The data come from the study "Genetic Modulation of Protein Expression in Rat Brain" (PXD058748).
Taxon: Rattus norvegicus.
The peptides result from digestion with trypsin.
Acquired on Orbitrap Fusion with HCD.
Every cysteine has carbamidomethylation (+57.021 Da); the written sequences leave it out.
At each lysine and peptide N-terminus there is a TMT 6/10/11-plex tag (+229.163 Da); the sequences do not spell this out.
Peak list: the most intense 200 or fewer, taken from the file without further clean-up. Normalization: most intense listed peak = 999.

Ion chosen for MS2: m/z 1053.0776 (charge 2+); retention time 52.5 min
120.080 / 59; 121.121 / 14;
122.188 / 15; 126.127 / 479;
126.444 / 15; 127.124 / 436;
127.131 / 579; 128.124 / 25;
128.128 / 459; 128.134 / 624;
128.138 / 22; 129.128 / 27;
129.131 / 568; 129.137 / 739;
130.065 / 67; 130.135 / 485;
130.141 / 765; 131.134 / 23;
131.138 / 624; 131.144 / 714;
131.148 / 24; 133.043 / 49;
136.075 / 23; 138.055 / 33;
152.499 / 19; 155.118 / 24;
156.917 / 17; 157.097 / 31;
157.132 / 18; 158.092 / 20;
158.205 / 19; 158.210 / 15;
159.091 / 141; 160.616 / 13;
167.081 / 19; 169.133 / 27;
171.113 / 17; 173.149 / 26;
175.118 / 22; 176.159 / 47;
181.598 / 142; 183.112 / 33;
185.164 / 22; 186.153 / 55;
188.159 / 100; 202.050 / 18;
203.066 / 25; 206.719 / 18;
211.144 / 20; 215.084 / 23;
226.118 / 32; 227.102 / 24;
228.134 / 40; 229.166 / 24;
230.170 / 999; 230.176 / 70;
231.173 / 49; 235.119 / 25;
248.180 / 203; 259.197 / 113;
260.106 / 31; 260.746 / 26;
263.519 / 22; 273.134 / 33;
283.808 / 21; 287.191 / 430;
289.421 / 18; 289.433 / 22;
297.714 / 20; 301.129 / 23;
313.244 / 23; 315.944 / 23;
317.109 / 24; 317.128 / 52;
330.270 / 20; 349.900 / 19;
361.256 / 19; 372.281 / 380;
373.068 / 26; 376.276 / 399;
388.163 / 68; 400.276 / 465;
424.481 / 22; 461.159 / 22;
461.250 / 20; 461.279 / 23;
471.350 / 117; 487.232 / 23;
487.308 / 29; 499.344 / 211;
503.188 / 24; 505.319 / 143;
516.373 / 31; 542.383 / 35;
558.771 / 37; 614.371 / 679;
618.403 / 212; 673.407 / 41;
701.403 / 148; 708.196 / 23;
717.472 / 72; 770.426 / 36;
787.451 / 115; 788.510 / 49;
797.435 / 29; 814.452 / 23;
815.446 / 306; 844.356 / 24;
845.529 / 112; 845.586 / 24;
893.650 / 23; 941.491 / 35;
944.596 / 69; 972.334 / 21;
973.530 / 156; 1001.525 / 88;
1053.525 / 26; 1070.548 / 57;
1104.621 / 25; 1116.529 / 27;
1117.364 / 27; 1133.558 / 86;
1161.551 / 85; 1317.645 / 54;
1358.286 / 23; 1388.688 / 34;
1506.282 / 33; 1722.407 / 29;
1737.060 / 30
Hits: {"GLVDSNWCVGAVLEK": "99%"}
PTMs: only the fixed ones
Elemental formula: C88[13C]8H155N21[15N]2O27S
Monoisotopic mass: 2104.1393 Da
Mass error: +0.7 ppm
Explained intensity: 85%
Order not fixed by the main ion series: none
Peak assignments: y1 = 376.276, y2 = 505.319, y3 = 618.403, y4 = 717.472, y5 = 788.510, y6 = 845.529, y7 = 944.596, y8 = 1104.621, b1 = 287.191, b2 = 400.276, b3 = 499.344, b4 = 614.371, b5 = 701.403, b6 = 815.446, b7 = 1001.525, b8 = 1161.551, b10 = 1317.645, b11 = 1388.688, y2-H2O = 487.308, b6-H2O = 797.435, a1 = 259.197, a2 = 372.281, a3 = 471.350, a5 = 673.407, a6 = 787.451, a7 = 973.530, a8 = 1133.558, int. VG = 157.097, int. AV = 171.113, int. DS = 203.066, int. VGA = 228.134, int. CV = 260.106, int. NW-CO = 273.134, int. NW = 301.129, int. DSN = 317.109, int. CVG = 317.128, int. SNW = 388.163, int. NWC = 461.159, int. DSNW = 503.188, imm. C(cam) = 133.043, imm. W = 159.091, whole tag = 230.170, tag reporter = 126.127, tag reporter = 127.124, tag reporter = 127.131, tag reporter = 128.124, tag reporter = 128.128, tag reporter = 128.134, tag reporter = 128.138, tag reporter = 129.128, tag reporter = 129.131, tag reporter = 129.137, tag reporter = 130.135, tag reporter = 130.141, tag reporter = 131.134, tag reporter = 131.138, tag reporter = 131.144, tag reporter = 131.148, whole tag isotope = 231.173